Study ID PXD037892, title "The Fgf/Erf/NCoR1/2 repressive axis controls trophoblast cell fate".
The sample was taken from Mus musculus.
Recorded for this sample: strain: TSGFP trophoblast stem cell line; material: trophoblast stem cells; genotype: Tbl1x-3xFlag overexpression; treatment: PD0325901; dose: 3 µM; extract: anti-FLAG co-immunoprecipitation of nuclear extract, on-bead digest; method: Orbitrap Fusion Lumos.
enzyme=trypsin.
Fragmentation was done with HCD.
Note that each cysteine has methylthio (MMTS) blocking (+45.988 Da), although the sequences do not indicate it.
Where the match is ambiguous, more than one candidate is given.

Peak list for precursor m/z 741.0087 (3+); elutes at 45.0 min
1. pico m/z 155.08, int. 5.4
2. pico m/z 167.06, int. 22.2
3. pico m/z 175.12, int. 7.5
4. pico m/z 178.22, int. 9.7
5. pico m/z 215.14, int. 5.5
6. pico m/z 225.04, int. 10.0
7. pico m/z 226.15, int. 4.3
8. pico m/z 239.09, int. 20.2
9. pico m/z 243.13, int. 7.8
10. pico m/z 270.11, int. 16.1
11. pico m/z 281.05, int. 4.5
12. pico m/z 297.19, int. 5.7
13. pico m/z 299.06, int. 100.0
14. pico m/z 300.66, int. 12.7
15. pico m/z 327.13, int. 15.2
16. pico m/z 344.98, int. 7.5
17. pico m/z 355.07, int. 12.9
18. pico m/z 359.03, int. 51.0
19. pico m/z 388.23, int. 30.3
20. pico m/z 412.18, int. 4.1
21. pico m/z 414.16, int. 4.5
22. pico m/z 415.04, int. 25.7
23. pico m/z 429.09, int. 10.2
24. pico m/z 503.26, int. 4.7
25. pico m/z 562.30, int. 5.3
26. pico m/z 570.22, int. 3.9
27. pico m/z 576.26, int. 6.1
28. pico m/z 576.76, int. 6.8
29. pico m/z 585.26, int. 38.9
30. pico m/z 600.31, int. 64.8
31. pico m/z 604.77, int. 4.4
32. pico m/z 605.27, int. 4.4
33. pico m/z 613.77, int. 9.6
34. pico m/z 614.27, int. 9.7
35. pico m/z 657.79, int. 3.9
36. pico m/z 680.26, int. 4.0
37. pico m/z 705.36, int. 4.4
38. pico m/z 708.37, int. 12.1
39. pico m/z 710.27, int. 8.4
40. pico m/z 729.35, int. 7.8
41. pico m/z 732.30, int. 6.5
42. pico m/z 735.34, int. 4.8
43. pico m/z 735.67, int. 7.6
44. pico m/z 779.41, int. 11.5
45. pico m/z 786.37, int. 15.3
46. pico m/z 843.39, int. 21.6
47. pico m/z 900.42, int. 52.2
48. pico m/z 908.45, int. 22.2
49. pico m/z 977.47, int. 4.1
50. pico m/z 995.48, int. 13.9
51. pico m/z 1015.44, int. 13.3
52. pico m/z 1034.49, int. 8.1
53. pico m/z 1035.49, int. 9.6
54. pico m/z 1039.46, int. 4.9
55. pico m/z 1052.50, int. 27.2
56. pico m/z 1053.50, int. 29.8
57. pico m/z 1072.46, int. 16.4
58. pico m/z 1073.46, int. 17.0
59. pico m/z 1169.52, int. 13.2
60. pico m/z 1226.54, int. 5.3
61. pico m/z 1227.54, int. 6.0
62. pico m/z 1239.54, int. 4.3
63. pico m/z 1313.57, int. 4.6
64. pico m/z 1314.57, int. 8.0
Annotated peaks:
600.31  y6
900.42  y10
585.26  y13++
388.23  y4
1053.50  b11 13C
1052.50  b11
908.45  b9
843.39  y9
1073.46  y12 13C
1072.46  y12
270.11  internal PGD
786.37  y8
327.13  internal GPGD
995.48  b10
1015.44  y11
1169.52  y13
300.66  y6++
708.37  b7
779.41  b8
614.27  y14++ 13C
1035.49  b11-H2O 13C
613.77  y14++
1034.49  b11-H2O
729.35  y7
735.67  parent-NH3+++ 13C
175.12  y1
576.76  y13-H2O++ 13C
576.26  y13-H2O++
1227.54  y14 13C
297.19  b3
155.08  internal GP
1226.54  y14
562.30  b6-H2O
735.34  parent-NH3+++
503.26  y5
1313.57  y15
605.27  y14-H2O++ 13C
604.77  y14-H2O++
226.15  b2
977.47  b10-H2O
412.18  internal PDAQ
Best match: KPAPDAQAESGPGDGGGEPDGGVR 0.99
Chemical formula: C90H141N29O37
Explained intensity: 63%
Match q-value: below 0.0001
Taxon: Mus musculus
Measured neutral mass: 2220.004 Da